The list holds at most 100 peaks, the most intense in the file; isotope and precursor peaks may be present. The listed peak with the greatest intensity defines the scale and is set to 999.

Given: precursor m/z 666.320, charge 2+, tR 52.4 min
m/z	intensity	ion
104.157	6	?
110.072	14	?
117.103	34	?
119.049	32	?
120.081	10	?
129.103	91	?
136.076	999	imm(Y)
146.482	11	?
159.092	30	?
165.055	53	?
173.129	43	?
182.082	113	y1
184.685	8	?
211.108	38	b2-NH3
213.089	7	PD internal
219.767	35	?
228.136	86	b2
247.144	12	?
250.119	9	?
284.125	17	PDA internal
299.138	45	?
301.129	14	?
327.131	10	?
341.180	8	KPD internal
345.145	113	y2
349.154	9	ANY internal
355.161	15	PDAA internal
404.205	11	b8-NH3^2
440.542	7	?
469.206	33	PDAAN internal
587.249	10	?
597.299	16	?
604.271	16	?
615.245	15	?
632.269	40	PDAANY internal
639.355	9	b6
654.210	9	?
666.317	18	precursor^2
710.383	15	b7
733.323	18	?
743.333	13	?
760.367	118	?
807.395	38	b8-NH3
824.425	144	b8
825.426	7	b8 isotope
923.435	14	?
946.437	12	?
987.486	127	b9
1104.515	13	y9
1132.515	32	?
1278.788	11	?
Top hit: VQKPDAANYYY, 99%
Molecular formula: C62H86N14O19
Intensity explained: 71%
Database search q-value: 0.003
Species: Homo sapiens
Neutral mass: 1330.625 Da

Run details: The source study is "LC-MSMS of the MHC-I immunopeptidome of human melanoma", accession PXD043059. Sample origin: Homo sapiens. The sample: extract: MHC class I immunoprecipitated peptides. Sample preparation did not include digestion with a protease. Run on orbitrap.